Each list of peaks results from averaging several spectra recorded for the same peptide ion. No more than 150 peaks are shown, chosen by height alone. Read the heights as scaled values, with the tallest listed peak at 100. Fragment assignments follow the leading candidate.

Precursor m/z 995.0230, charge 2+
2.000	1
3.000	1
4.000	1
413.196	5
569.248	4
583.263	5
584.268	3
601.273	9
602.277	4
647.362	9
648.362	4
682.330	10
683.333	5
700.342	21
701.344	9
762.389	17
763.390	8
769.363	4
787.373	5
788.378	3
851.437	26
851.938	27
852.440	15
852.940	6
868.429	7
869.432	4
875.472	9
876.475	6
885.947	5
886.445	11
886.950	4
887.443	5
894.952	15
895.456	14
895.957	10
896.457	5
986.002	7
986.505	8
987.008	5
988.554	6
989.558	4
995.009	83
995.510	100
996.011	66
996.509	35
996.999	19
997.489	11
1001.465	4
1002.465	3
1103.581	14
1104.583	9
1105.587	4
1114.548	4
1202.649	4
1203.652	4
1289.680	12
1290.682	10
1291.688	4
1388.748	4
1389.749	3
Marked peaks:
m/z 647.362: y7
m/z 762.389: y8 +D
m/z 875.472: y9 +I
m/z 988.554: y10 +L
m/z 1103.581: y11 +D
m/z 1202.649: y12 +V
m/z 1289.680: y13 +S
m/z 1388.748: y14 +V
m/z 851.437: y17^2 +PSE
m/z 894.952: y18^2 +S
m/z 601.273: b6
m/z 700.342: b7 +V
m/z 787.373: b8 +S
m/z 886.445: b9 +V
m/z 1001.465: b10 +D
m/z 1114.548: b11 +L
m/z 885.947: y18-H2O^2
m/z 583.263: b6-H2O
m/z 682.330: b7-H2O
m/z 769.363: b8-H2O
m/z 868.429: b9-H2O
m/z 986.002: precursor-H2O^2
m/z 995.009: precursor^2
m/z 413.196: internal PSEV
m/z 584.268: b6-H2O 13C
m/z 602.277: b6 13C
m/z 648.362: y7 13C
m/z 683.333: b7-H2O 13C
m/z 701.344: b7 13C
m/z 763.390: y8 13C
m/z 788.378: b8 13C
m/z 851.938: y17^2 13C
m/z 852.440: y17^2 13C2
m/z 852.940: y17^2 13C3
m/z 869.432: b9-H2O 13C
m/z 876.475: y9 13C
m/z 887.443: b9 13C
m/z 895.456: y18^2 13C
m/z 895.957: y18^2 13C2
m/z 896.457: y18^2 13C3
m/z 986.505: precursor-H2O^2 13C
m/z 987.008: precursor-H2O^2 13C2
m/z 989.558: y10 13C
m/z 995.510: precursor^2 13C
m/z 996.011: precursor^2 13C2
m/z 996.509: precursor^2 13C3
m/z 1002.465: b10 13C
m/z 1104.583: y11 13C
m/z 1105.587: y11 13C2
m/z 1203.652: y12 13C
m/z 1290.682: y13 13C
m/z 1291.688: y13 13C2
m/z 1389.749: y14 13C
Leading candidate: LSSPSEVSVDLIDGGSTVVK, probability 0.99
Chemical formula: C85H145N21O33 | Calculated mass: 1988.0314 Da | Matched intensity: 95% | Bonds covered: 10 of 19

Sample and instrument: Species: Zea mays. Fragmentation technique: CID.